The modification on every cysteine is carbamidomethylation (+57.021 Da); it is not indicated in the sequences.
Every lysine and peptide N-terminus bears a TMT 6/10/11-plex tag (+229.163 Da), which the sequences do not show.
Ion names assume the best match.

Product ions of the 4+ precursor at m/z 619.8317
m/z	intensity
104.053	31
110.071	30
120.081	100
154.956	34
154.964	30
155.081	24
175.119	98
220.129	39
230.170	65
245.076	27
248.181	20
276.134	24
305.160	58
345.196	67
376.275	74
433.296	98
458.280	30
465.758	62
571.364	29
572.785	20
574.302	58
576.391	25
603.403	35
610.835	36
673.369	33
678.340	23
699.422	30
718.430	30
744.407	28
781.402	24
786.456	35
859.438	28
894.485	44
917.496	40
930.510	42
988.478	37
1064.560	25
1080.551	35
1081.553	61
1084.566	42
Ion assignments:
- y1 +K, 376.275
- y2 +G, 433.296
- y4 +GL, 603.403
- y5 +N[+0.9840], 718.430
- y7 +PD, 930.510
- y7++, 465.758
- b3 +ESQ, 574.302
- b4 +V, 673.369
- b5 +A, 744.407
- b6 +D, 859.438
- b7 +E, 988.478
- int(GFA), 276.134
- imm(F), 120.081
- cleaved tag, 230.170
Interpretation: ESQVADEVGFALAPDN[+0.9840]GLGK
Probability correct: 0.99
Theoretical neutral mass: 2475.2899 Da
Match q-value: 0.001
Residues the ladder does not order: E1-Q3, V8-A13, P14-D15, G17-L18

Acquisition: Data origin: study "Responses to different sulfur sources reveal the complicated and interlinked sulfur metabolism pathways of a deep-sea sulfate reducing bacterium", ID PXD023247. Derived from Oceanidesulfovibrio marinus. Experimental condition: run type: fraction series; strain: CS1; material: cells. Enzymatic digestion was performed using trypsin. Instrument: Q Exactive Plus (fragmentation by HCD).